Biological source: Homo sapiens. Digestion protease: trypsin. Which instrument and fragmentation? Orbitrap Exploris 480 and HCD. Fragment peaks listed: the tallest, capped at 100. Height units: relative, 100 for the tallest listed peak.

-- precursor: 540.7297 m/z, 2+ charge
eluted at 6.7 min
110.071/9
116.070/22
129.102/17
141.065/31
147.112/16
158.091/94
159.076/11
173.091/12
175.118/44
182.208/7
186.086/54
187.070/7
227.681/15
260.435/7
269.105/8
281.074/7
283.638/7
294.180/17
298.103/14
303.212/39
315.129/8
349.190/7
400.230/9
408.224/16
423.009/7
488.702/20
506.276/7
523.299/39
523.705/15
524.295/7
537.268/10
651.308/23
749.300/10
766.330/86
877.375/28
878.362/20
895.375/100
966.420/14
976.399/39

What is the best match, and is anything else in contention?
NAEDNENFK (firm)

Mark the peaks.
147.112: y1
294.180: y2
408.224: y3
537.268: y4
651.308: y5
766.330: y6
895.375: y7
966.420: y8
186.086: b2
315.129: b3
129.102: y1-H2O
749.300: y6-NH3
877.375: y7-H2O
298.103: b3-NH3
158.091: a2

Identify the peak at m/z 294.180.
m/z 294.180 is identified as y2, representing the last 2 residues (FK), charge 1+.

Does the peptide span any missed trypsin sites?
Missed sites: 0.

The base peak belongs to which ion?
m/z 895.375 is labelled y7, which refers to the last 7 residues (EDNENFK), charge 1+.